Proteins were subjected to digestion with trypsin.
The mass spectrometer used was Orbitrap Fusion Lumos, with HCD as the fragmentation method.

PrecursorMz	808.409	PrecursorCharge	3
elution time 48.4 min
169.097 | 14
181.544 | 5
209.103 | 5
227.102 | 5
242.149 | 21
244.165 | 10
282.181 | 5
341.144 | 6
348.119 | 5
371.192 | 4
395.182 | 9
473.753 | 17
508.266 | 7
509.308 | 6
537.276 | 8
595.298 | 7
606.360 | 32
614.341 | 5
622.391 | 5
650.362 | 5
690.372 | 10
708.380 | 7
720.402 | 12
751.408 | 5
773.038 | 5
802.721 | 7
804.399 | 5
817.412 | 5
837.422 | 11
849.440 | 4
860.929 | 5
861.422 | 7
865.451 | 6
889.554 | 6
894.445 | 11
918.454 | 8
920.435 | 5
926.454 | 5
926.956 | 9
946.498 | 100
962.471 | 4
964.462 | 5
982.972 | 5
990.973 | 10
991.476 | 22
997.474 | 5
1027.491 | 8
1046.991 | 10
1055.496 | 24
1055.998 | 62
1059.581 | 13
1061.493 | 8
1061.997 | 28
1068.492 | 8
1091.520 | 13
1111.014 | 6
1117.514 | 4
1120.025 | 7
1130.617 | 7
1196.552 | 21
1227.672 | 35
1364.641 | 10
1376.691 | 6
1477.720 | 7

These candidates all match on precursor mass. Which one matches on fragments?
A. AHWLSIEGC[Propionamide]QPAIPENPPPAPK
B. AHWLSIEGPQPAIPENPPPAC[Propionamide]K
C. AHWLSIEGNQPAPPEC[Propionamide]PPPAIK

A, AHWLSIEGC[Propionamide]QPAIPENPPPAPK.

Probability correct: 0.90
Assigned peaks:
169.097  internal PA
209.103  b2
227.102  internal PE
244.165  y2
282.181  internal PAI
341.144  internal PEN
395.182  b3
473.753  y9^2
508.266  b4
509.308  y5
595.298  b5
606.360  y6
614.341  y12^2
690.372  b6-H2O
708.380  b6
720.402  y7
837.422  b7
849.440  y8
894.445  b8
946.498  y9
997.474  b18-H2O^2
1059.581  y10
1068.492  b9
1130.617  y11
1196.552  b10
1227.672  y12
1364.641  b12
1477.720  b13